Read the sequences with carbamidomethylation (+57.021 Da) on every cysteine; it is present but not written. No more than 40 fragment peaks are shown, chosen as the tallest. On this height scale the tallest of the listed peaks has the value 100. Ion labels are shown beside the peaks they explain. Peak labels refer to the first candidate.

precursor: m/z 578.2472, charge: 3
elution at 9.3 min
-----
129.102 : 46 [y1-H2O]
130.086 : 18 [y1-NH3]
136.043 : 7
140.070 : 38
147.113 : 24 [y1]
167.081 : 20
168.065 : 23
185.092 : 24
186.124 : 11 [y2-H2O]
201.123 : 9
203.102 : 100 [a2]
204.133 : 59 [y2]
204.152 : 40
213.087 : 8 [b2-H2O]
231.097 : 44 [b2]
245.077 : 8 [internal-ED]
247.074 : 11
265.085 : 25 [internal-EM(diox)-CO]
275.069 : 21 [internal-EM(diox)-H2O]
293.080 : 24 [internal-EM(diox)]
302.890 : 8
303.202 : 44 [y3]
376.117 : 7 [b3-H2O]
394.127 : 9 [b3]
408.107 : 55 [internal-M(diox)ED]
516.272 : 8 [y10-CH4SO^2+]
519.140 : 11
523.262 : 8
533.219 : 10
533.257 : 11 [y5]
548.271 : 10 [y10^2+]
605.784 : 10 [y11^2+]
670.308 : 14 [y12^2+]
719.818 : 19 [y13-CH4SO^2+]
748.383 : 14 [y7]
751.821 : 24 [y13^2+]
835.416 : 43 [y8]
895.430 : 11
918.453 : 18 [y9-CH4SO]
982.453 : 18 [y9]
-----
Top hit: TEM(diox)EDLM(ox)SSKDDVGK
How sure: 90%
Other contenders: nothing close
PTMs: dioxidation on M3 and oxidation on M7
Theoretical neutral mass: 1731.7179 Da
Precursor mass error: +1.1 ppm
Explained intensity: 76%
Backbone bonds with an ion: 11 of 14
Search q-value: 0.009
Residues the ladder does not order: T1-E2, S9-K10

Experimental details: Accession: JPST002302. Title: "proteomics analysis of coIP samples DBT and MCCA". The sample was sourced from Mus musculus. The sample: treatment: IgG control pull-down. Digestion: trypsin. Acquisition: HCD on Q Exactive.